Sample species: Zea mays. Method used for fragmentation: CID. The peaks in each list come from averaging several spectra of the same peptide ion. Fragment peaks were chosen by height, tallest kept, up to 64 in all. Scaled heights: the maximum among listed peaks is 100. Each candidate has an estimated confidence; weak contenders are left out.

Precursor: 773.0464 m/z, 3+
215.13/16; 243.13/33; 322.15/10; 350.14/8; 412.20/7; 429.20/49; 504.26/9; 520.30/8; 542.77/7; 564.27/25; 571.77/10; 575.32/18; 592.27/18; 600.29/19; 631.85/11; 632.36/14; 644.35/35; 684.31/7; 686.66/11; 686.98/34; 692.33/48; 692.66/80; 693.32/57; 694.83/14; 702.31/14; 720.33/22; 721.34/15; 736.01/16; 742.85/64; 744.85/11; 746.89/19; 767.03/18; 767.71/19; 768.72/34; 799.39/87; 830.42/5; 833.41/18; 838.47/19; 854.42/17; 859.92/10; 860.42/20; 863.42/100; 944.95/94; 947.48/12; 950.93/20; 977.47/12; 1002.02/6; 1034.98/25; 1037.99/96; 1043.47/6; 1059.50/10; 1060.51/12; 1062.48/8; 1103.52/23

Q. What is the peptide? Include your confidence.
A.
#1 LEWYQIVEGDHTLWEGVSR	99%

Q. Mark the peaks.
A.
215.13	TL internal
243.13	b2
322.15	WY-28 internal
350.14	WY internal
429.20	b3
542.77	y9(2+)
564.27	a4
592.27	b4
600.29	y10(2+)
684.31	y12-18(2+)
692.33	a5
693.32	y12(2+)
702.31	b5-18
720.33	b5
721.34	b5 M+1
742.85	y13(2+)
767.03	p-18(3+)
799.39	y14(2+)
833.41	b6
854.42	y15-18(2+)
863.42	y15(2+)
944.95	y16(2+)
947.48	y8
1037.99	y17(2+)

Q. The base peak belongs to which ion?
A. The signal at m/z 863.42 corresponds to y15(2+), namely the last 15 residues (QIVEGDHTLWEGVSR), charge 2+.